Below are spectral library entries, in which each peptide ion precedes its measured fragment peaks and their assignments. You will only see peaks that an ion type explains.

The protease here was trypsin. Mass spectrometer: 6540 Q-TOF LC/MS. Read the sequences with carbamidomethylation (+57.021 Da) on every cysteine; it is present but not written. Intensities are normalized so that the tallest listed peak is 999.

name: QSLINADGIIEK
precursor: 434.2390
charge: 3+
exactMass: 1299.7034
ms2:
  84.0450: 78  # E-H2O immonium
  84.0794: 155  # K-NH3 immonium
  86.0951: 999  # L/I immonium
  129.1011: 227  # y1-H2O
  130.0838: 341  # y1-NH3
  143.1150: 152  # internal-GI-CO
  147.1099: 127  # y1
  171.1118: 108  # internal-GI
  215.1405: 207  # internal-IE-CO
  216.0946: 160  # b2
  243.1256: 86  # internal-IE
  276.1486: 76  # y2
  329.1786: 202  # b3
  357.1710: 107  # internal-ADGI
  389.2383: 230  # y3
  442.2593: 92  # b4
  559.3375: 128  # y5
  610.3041: 82  # b6-NH3
  674.3696: 171  # y6
How sure: confident, 99%